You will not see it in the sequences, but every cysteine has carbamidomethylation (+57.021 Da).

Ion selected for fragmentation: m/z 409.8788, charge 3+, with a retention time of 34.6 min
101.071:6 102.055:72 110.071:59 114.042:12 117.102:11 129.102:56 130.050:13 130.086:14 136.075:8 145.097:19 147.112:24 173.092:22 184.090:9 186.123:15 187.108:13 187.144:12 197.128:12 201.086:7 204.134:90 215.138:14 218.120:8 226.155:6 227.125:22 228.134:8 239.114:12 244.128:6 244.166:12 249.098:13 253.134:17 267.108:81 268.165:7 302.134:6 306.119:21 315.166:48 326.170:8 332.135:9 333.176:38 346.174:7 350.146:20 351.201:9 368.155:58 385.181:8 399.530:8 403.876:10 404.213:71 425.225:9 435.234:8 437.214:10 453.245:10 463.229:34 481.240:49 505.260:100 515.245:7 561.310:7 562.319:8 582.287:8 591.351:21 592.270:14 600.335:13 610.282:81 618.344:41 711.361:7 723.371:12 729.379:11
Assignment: HETIELTAEGK
Posterior probability: 99%
Mods: none; Intensity explained: 81%; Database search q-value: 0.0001; Order taken from the database: H1-E2
Identified fragments:
y1 +K	147.112
y2 +G	204.134
y3 +E	333.176
y4 +A	404.213
y5 +T	505.260
y5++	253.134
y6 +L	618.344
b2 +HE	267.108
b3 +T	368.155
b4 +I	481.240
b5 +E	610.282
b6 +L	723.371
y1-H2O	129.102
y1-NH3	130.086
y2-H2O	186.123
y2-NH3	187.108
y3-H2O	315.166
y5-H2O++	244.128
y6-H2O	600.335
y7-H2O	729.379
b2-H2O	249.098
b3-H2O	350.146
b4-H2O	463.229
b5-H2O	592.270
a2	239.114
a4	453.245
a5	582.287
precursor-H2O+++	403.876
internal TA-CO	145.097
internal TA	173.092
internal TI-CO	187.144
internal TI-H2O	197.128
internal AE	201.086
internal TI	215.138
internal TAE	302.134
immonium E	102.055
immonium H	110.071

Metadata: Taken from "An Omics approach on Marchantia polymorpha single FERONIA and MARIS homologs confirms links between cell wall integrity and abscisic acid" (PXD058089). Source species: Marchantia polymorpha. Conditions of this sample: run type: fraction series; material: thallus with rhizoids; pooled conditions: Tak-1, Tak-2, Mpfer-1, Mpmri-1; extract: strong cation exchange fractionation; fraction: SCX fraction 7. Digestion of the proteins employed trypsin. Precursors were fragmented using HCD; instrument: Q Exactive Plus.